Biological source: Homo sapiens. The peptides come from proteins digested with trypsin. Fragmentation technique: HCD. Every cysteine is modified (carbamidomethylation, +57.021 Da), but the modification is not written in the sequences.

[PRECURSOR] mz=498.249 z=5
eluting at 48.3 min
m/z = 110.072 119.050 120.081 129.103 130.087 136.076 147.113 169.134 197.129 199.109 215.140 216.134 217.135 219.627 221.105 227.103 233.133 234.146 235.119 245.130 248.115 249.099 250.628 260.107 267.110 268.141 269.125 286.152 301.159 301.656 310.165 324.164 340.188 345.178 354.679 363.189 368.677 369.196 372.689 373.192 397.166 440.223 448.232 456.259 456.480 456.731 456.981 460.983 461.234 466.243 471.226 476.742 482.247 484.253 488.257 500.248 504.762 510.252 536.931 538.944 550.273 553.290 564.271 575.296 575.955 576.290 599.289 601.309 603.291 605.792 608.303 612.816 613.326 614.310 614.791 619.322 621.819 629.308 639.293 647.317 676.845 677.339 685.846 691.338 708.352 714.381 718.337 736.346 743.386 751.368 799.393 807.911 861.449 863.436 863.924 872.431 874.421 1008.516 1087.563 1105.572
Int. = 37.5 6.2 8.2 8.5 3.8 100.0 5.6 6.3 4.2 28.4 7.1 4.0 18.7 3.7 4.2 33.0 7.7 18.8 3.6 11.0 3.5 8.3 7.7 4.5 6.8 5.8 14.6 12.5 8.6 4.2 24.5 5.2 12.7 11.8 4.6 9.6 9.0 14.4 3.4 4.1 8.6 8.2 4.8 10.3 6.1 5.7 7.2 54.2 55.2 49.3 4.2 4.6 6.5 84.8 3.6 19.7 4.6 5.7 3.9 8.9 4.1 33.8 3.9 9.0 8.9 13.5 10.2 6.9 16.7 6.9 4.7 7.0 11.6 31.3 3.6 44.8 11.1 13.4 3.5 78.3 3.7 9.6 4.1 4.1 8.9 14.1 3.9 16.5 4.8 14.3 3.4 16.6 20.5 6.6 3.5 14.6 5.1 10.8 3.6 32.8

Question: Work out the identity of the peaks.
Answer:
- y1+ +K, 147.113
- y2+ +S, 234.146
- y3+ +E, 363.189
- y4+ +H, 500.248
- y4++, 250.628
- y6+ +TL, 714.381
- y7+ +F, 861.449
- y8+ +F, 1008.516
- y8++, 504.762
- y9+ +P, 1105.572
- y9++, 553.290
- y9+++, 369.196
- y10++ +H, 621.819
- y11++ +Q, 685.846
- y12++ +M, 751.368
- y13++ +L, 807.911
- y13+++, 538.944
- y14++ +E, 872.431
- y15+++ +P, 614.310
- b2+ +ER, 286.152
- b4+ +PT, 484.253
- b5+ +Y, 647.317
- b5++, 324.164
- b6++ +P, 372.689
- y1-H2O+, 129.103
- y1-NH3+, 130.087
- y2-H2O+, 216.134
- y3-H2O+, 345.178
- y9-H2O+, 1087.563
- y10-H2O++, 612.816
- y11-H2O++, 676.845
- y11-NH3++, 677.339
- y13-NH3++, 799.393
- y14-NH3++, 863.924
- b2-H2O+, 268.141
- b2-NH3+, 269.125
- b4-H2O+, 466.243
- b5-H2O+, 629.308
- b9-H2O++, 550.273
- b10-NH3++, 614.791
- a4+, 456.259
- a5+, 619.322
- int(TL-H2O), 197.129
- int(PT), 199.109
- int(TL), 215.140
- int(PF-CO), 217.135
- int(PE), 227.103
- int(HP), 235.119
- int(PF), 245.130
- int(HE-H2O), 249.099
- int(MQ), 260.107
- int(HE), 267.110
- int(PEL), 340.188
- int(LMQ), 373.192
- int(MQH), 397.166
- int(PELM), 471.226
- int(LMQH), 510.252
- int(PELMQ), 599.289
- int(PELMQH), 736.346
- int(PFFTLH), 743.386
- imm(H), 110.072
- imm(F), 120.081
- imm(Y), 136.076

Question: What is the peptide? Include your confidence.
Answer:
- ERPTYPELMQHPFFTLHESK [confident]

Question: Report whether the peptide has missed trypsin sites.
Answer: Count: 0.

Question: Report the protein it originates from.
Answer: Dual specificity mitogen-activated protein kinase kinase 6 (MAP2K6, P52564), residues 301 to 320.